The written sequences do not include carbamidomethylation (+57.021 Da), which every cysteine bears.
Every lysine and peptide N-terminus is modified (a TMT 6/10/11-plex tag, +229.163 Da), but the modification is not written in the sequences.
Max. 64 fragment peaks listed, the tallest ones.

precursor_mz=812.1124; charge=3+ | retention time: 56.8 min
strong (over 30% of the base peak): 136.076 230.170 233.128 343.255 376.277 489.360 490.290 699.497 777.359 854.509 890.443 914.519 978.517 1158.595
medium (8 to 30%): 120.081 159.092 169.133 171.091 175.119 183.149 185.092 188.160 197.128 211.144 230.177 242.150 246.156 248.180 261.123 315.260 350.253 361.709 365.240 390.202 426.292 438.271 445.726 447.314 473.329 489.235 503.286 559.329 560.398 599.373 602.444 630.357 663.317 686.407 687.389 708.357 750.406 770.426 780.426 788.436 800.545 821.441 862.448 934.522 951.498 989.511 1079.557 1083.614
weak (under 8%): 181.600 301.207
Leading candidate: LM(+15.99)PYLDPYITQPVIQIER
Match confidence: strong
Mods: oxidation on M2 | Elemental formula: C110[13C]4H181N24[15N]O31S | Intensity explained: 33% | Source protein: Phosphoinositide 3-kinase regulatory subunit 4 (Pik3r4, P0C0R5) | Precursor neutral mass: 2433.315 Da
Interpreted peaks: 136.076 immonium Y; 175.119 y1; 230.170 tag ion; 315.260 a1; 343.255 b1; 426.292 b2-CH4SO; 438.271 internal-QPVI; 489.235 internal-PYLD; 490.290 b2; 686.407 b4-CH4SO; 750.406 b4; 854.509 y7; 914.519 b6-CH4SO; 978.517 b6; 1083.614 y9

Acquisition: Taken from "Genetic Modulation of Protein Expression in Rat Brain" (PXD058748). The specimen is from Rattus norvegicus. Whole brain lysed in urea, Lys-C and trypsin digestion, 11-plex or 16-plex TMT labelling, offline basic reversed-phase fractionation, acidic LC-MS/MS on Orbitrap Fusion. Sample details: material: whole brain. Digestion was done with trypsin. Mass spectrometer Orbitrap Fusion, fragmentation HCD.